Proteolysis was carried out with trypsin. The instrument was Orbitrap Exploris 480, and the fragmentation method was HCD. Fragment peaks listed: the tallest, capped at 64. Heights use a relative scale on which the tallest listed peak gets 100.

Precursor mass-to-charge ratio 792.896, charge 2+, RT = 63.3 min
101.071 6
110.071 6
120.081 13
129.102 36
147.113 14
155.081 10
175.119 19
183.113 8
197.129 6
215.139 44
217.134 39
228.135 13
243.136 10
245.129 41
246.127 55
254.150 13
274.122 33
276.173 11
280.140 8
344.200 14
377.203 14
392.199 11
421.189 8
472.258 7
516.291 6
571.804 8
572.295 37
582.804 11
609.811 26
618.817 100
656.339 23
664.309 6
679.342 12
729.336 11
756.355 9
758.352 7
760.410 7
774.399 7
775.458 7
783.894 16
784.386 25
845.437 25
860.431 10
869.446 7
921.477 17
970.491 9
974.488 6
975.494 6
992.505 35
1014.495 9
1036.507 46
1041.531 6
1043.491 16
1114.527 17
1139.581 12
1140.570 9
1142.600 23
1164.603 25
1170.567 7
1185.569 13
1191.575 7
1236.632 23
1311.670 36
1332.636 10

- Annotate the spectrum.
  175.119 y1 | 516.291 y4 | 921.477 y7 | 1036.507 y8 | 1164.603 y9 | 582.804 y9^2+ | 1311.670 y10 | 656.339 y10^2+ | 274.122 b2 | 421.189 b3 | 664.309 b5 | 246.127 a2 | 783.894 precursor-H2O^2+ | 784.386 precursor-NH3^2+ | 120.081 immonium F

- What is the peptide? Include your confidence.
  #1 C[+57.0215]IFKDELYNNIR	almost certain